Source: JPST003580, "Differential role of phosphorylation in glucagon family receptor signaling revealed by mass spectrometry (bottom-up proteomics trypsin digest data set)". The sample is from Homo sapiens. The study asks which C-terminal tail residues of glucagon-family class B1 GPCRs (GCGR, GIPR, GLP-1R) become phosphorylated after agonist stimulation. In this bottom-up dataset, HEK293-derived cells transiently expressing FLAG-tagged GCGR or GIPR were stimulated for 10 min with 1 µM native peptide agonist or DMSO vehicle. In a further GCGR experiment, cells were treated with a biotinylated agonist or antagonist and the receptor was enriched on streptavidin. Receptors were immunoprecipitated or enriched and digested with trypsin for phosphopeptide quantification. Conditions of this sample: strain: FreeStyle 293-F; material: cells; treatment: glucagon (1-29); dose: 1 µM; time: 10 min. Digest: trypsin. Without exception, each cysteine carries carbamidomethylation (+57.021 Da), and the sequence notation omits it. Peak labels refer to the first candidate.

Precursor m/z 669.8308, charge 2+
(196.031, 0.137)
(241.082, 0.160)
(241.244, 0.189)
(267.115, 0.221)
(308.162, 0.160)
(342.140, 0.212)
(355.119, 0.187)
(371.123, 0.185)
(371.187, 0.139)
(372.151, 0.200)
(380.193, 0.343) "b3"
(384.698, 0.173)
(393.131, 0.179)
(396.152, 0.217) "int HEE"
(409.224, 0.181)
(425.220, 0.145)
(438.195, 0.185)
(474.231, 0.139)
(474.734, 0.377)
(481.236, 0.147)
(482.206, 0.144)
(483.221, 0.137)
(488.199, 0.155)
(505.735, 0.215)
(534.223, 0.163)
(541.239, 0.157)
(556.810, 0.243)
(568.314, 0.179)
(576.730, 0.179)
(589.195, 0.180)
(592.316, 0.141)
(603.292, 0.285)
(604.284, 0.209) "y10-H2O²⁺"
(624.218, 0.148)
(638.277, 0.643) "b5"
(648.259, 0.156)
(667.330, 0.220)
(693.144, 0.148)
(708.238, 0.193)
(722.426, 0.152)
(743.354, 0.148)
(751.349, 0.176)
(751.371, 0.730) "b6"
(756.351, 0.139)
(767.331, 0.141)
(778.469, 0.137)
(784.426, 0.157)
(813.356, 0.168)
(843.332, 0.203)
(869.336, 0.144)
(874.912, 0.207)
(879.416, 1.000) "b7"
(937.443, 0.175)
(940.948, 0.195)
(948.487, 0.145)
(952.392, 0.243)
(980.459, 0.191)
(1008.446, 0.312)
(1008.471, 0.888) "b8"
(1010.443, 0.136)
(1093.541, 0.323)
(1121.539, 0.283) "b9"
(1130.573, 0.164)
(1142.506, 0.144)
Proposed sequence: LHEEEIQELQA
Reliability: confident, 98%
Next best: n/a
Chemical formula: C57H91N15O22
Precursor mass error: +0.6 ppm
Intensity explained: 30%
Cleavages seen: 6 of 10
Species: Homo sapiens
Specificity: one end was not made by the enzyme
Order not shown by the fragments: L1-E3, Q10-A11